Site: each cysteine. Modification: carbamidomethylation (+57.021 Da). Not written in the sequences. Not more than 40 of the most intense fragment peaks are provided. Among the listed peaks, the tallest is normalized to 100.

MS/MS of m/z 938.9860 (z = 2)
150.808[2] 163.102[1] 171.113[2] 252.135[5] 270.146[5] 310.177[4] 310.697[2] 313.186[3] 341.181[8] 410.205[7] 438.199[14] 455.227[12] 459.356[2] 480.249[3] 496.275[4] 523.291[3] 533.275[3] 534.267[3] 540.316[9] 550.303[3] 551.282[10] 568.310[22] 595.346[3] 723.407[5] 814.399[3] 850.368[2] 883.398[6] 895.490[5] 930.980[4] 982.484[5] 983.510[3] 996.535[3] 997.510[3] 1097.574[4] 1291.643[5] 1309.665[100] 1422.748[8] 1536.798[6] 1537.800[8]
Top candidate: PTAANLPDTTTAGAVSVYK, probability 99%
Formula: C82H133N21O29; Theoretical neutral mass: 1875.9578 Da; Cleavages seen: 11 of 18; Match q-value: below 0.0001; Source protein: Periplasmic oligopeptide-binding protein (oppA, A0A0D8FXN5); Protein's organism: Ferrimicrobium acidiphilum; Specificity: one end was not made by the enzyme; Residues the ladder does not order: P1-A3, P7-D8, T11-A12, G13-A14, S16-V17, Y18-K19
Annotation: 1309.665 (y13), 568.310 (b6), 438.199 (b5-NH3), 455.227 (b5), 551.282 (b6-NH3), 540.316 (a6), 341.181 (b4), 1537.800 (y15 13C), 1422.748 (y14), 1536.798 (y15), 723.407 (y7), 270.146 (b3), 895.490 (y9), 982.484 (b10), 252.135 (b3-H2O), 1291.643 (y13-H2O), 310.177 (y2), 496.275 (y4), 1097.574 (y11), 550.303 (b6-H2O), 313.186 (a4), 595.346 (y5), 996.535 (y10), 171.113 (a2)

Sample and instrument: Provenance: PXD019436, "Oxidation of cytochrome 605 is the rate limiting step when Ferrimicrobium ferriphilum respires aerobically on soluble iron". organism=Ferrimicrobium acidiphilum DSM 19497. Conditions of this sample: strain: DSM 19497; material: cells. Peptides were produced with trypsin as the protease. Run on Orbitrap Fusion, fragmented with HCD.